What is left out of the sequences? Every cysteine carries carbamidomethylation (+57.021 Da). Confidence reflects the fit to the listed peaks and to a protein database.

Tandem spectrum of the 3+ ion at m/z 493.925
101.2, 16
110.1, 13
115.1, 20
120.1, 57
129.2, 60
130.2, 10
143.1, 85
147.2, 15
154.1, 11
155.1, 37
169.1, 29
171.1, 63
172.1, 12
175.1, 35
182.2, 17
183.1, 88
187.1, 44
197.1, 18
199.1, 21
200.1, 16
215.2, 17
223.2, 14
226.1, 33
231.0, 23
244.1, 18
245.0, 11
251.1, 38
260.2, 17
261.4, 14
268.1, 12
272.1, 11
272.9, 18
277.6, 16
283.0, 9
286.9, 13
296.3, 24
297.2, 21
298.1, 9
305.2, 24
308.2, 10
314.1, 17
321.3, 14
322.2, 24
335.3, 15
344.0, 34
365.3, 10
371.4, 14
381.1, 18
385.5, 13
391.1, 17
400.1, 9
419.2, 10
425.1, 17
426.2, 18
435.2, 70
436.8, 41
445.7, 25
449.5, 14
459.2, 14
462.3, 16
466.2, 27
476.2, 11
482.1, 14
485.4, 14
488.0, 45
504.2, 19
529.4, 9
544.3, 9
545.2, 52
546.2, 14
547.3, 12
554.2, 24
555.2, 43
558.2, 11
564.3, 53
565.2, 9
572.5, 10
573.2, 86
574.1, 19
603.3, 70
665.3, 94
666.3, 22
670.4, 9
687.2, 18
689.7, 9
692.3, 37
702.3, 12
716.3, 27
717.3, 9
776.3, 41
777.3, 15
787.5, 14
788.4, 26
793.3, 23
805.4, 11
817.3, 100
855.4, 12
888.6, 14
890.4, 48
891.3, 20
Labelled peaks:
imm F: 120.1
y1: 175.1
y2-NH3: 305.2
y2: 322.2
b6 2+: 344.0
y3: 435.2
y7 2+: 445.7
p-H2O 3+: 488.0
y4: 564.3
y4 13C: 565.2
b5-NH3: 573.2
b5-NH3 13C: 574.1
y5: 665.3
y5 13C: 666.3
b6: 687.2
y6: 793.3
y7: 890.4
y7 13C: 891.3
Best match: QADKFPQTELFR
Match probability: 0.99
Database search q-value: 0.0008
Precursor neutral mass: 1478.753 Da
Order not fixed by the main ion series: Q1-F5

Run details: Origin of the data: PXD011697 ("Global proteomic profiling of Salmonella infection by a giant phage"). The sample is from Salmonella phage SPN3US. Sample conditions: material: cells; medium: M9CA medium with glucose. For digestion, trypsin was used. Data were collected on Orbitrap Fusion Lumos. MS2 resolution: low (0.5 m/z tolerance).